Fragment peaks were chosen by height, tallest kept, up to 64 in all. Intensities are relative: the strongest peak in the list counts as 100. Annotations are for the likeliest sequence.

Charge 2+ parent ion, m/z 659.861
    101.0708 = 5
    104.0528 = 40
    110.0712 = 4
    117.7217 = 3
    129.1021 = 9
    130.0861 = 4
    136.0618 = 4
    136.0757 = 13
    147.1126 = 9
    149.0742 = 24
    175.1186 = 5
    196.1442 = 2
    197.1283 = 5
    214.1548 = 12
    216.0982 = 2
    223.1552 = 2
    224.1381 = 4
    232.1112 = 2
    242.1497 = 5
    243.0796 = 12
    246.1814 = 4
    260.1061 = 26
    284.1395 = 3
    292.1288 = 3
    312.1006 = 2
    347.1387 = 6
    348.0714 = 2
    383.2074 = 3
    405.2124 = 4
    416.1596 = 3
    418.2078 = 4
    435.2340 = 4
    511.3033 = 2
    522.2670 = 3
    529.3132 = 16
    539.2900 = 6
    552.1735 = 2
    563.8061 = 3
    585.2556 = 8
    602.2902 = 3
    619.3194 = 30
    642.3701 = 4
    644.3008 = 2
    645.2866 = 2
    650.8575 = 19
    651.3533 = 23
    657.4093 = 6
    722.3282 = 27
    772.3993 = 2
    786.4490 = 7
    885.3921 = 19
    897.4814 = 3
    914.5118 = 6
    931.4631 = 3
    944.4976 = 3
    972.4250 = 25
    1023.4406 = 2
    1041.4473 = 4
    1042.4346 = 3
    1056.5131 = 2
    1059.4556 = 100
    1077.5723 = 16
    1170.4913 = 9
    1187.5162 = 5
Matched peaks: a1 (101.0708) | y1-18 (129.1021) | y1-17 (130.0861) | Imm-Y (136.0757) | y1 (147.1126) | a2 (214.1548) | b2-18 (224.1381) | b2 (242.1497) | y2 (246.1814) | internal-PWV (383.2074) | b3 (405.2124) | b7-18^2 (435.2340) | y4-18 (511.3033) | y4 (529.3132) | y8^2 (539.2900) | b5-18 (644.3008) | b5-17 (645.2866) | prec-18^2 (650.8575) | prec-17^2 (651.3533) | y5 (657.4093) | b6-18 (772.3993) | y6 (786.4490) | y7-17 (897.4814) | y7 (914.5118) | b8-17 (1056.5131) | y8 (1077.5723)
Matches:
- QLYQEKPWVK - almost certain, 99%
Elemental formula: C63H95N15O16; Theoretical neutral mass: 1317.7081 Da; From protein: Phosphoesterase RecJ domain protein (Amuc_0750, B2UQ51); Protein positions: 200-209; Order taken from the database: Q1-L2, P7-W8
Likely interfering peptide: MQSSYCPSPYR [z=2] - y1 (175.1186) | b2 (260.1061) | b3 (347.1387) | y4 (522.2670) | y5 (619.3194) | y6 (722.3282) | y7 (885.3921) | y8 (972.4250) | y9 (1059.4556) | y10 (1187.5162)

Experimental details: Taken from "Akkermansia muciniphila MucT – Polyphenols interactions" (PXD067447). Sample origin: Akkermansia muciniphila ATCC BAA-835. The sample: strain: MucT (ATCC BAA-835); material: cells; medium: basal medium; treatment: vehicle control; time: 21 h. Enzymatic digestion was performed using trypsin. Instrument used: Orbitrap Exploris 480. Fragmentation used: HCD.